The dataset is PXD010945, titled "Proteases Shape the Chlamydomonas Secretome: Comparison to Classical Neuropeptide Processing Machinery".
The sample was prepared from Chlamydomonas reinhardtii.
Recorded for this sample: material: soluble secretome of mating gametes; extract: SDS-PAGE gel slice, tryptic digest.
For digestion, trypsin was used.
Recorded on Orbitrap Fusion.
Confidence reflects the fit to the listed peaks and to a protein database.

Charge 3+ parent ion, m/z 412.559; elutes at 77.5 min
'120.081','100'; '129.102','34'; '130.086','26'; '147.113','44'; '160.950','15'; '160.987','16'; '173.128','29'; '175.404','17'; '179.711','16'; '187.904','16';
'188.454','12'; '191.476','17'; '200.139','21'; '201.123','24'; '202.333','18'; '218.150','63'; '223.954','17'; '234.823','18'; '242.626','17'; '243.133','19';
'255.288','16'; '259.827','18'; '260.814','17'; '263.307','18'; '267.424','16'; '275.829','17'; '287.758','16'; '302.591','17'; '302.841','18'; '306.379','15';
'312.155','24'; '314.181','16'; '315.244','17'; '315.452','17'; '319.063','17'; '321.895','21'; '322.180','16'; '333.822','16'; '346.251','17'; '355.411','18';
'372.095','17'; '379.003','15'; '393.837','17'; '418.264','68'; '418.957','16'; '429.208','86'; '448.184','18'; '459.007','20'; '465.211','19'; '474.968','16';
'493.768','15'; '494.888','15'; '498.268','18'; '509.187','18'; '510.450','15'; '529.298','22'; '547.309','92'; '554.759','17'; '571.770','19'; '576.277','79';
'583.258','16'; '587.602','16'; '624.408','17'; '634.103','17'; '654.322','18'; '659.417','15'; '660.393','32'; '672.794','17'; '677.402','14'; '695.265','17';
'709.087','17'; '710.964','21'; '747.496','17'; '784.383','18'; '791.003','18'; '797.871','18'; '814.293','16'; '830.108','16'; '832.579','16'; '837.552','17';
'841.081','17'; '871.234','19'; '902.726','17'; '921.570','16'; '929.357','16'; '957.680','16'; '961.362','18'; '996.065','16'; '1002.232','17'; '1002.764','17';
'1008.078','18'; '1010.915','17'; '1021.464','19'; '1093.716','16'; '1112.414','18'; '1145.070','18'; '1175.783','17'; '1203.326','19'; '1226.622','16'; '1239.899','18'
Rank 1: KANDFLESLAK (0.99)
Mods: none
Formula: C55H90N14O18
Calculated mass: 1234.6558 Da
Explained intensity: 33%
Cleavages seen: 8 of 10
From protein: Coatomer subunit delta (CHLRE_02g089100v5, A8I901)
Species: Chlamydomonas reinhardtii
Assigned peaks:
120.08 imm(F)
129.10 y1-H2O
130.09 y1-NH3
147.11 y1
200.14 b2
201.12 y2-NH3
218.15 y2
314.18 b3
418.26 y4
429.21 b4
448.18 ANDF internal
529.30 y5-H2O
547.31 y5
576.28 b5
660.39 y6